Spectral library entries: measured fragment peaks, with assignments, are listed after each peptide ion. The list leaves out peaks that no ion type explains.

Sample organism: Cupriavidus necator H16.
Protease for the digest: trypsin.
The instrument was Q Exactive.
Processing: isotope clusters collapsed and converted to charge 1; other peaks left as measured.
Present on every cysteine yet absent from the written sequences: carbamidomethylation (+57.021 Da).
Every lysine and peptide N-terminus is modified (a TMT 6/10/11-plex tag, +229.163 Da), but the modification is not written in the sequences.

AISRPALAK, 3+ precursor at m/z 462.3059
112.088;8.0 [immonium R-NH3] 230.171;46.1 [intact tag] 301.209;6.6 [b1] 376.277;36.0 [y1] 414.293;14.3 [b2] 447.315;16.3 [y2] 501.324;7.9 [b3] 560.399;7.7 [y3] 631.436;4.9 [y4] 640.399;11.0 [b4-NH3]
657.428;9.6 [b4] 728.488;12.5 [y5] 737.454;5.2 [b5-NH3] 808.490;5.0 [b6-NH3] 1384.911;100.0 [p]
Est. probability: 99%

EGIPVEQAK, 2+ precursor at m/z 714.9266
169.134;4.4 [internal-PV-CO] 197.130;3.5 [internal-PV] 230.172;31.2 [intact tag] 326.173;2.8 [internal-PVE] 331.219;7.3 [a1] 359.214;12.8 [b1] 376.278;14.0 [y1] 388.241;2.9 [a2] 416.236;37.8 [b2] 447.315;10.0 [y2]
454.231;2.7 [internal-PVEQ] 501.325;34.3 [a3] 525.269;1.5 [internal-PVEQA] 529.320;41.0 [b3] 558.346;1.9 [y3-NH3] 575.373;10.3 [y3] 626.372;1.9 [b4] 686.405;1.3 [y4-H2O] 697.447;2.3 [a5] 704.416;8.3 [y4]
725.440;4.4 [b5] 803.484;3.3 [y5] 826.489;1.2 [a6] 854.482;5.6 [b6] 883.514;1.7 [y6-NH3] 900.537;54.5 [y6] 982.543;4.3 [b7] 1013.619;1.4 [y7] 1053.580;2.5 [b8] 1070.642;5.7 [y8]
1428.850;100.0 [p]
Est. probability: 99%

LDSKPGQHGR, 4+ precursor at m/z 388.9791
101.072;7.2 [immonium Q] 110.072;29.8 [immonium H] 112.088;7.9 [immonium R-NH3] 158.093;10.5 [y1-NH3] 175.120;34.7 [y1] 185.104;7.2 [y3^2] 230.171;100.0 [intact tag] 232.141;11.2 [y2] 343.256;10.2 [b1] 369.201;9.6 [y3]
458.283;17.5 [b2] 537.254;5.2 [y5-NH3] 554.280;9.6 [y5] 651.334;12.1 [y6] 874.579;30.7 [a4] 902.574;34.9 [b4] 1056.646;5.5 [b6]
Est. probability: 99%

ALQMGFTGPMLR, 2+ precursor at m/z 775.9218
104.054;3.6 [immonium M] 112.088;6.6 [immonium R-NH3] 120.082;20.8 [immonium F] 158.094;6.9 [y1-NH3] 175.120;41.3 [y1] 230.172;65.0 [intact tag] 273.214;16.0 [a1] 288.205;4.0 [y2] 301.209;32.1 [b1] 386.299;6.0 [a2]
414.294;16.4 [b2] 499.272;4.2 [y4-NH3] 514.358;3.5 [a3] 516.299;4.0 [y4] 542.353;19.8 [b3] 556.295;4.2 [y5-NH3] 573.322;4.5 [y5] 673.394;6.0 [b4] 730.416;12.8 [b5] 849.484;3.4 [a6]
877.485;6.4 [b6] 878.458;11.1 [y8] 960.522;3.5 [b7-H2O] 978.533;5.0 [b7] 1009.499;12.0 [y9] 1017.542;6.9 [b8-H2O] 1035.553;13.1 [b8] 1137.558;12.8 [y10] 1250.640;11.9 [y11] 1263.641;4.3 [b10]
1550.838;100.0 [p]
Est. probability: 99%

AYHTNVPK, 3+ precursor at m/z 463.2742
110.072;50.2 [immonium H] 136.076;4.5 [immonium Y] 216.099;10.6 [internal-TN] 230.171;38.8 [intact tag] 237.169;10.5 [y2^2] 273.213;5.5 [a1] 301.208;26.1 [b1] 376.277;35.3 [y1] 436.277;12.9 [a2] 473.330;100.0 [y2]
572.398;4.2 [y3] 573.337;36.1 [a3] 601.332;44.1 [b3] 674.384;6.9 [a4] 684.369;42.3 [b4-H2O] 686.440;2.9 [y4] 702.380;24.2 [b4] 788.428;7.0 [a5] 798.412;32.2 [b5-H2O] 816.423;27.6 [b5]
887.493;1.9 [a6] 915.492;2.0 [b6]
Est. probability: 99%